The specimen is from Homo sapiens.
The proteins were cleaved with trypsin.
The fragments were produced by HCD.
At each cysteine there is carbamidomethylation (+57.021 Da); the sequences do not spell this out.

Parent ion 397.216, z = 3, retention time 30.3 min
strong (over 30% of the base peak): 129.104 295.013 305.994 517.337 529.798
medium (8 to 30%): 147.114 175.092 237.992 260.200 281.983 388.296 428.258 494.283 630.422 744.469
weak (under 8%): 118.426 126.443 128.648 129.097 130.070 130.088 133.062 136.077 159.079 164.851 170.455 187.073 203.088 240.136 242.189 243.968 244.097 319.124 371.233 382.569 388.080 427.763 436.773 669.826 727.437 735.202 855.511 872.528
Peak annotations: y1 at 147.11, y2 at 260.20, y3 at 388.30, y4 at 517.34, y5 at 630.42, y6 at 744.47, y7 at 872.53, y7^2+ at 436.77, y8^2+ at 494.28, y9^2+ at 529.80, b2 at 203.09, y1-H2O at 129.10, y1-NH3 at 130.09, y2-H2O at 242.19, y6-NH3 at 727.44, y7-H2O^2+ at 427.76, y7-NH3^2+ at 428.26, a2 at 175.09, internal AD-CO at 159.08, internal AD at 187.07, internal DQ at 244.10, internal LEK at 371.23
Candidate peptides:
1. MADQNLEKLK - almost certain, 99%
Elemental formula: C50H88N14O17S
Calculated mass: 1188.6173 Da
Intensity explained: 58%
From protein: Vesicle transport protein USE1 (USE1, Q9NZ43)
Position in protein: 207-216
Order not shown by the fragments: none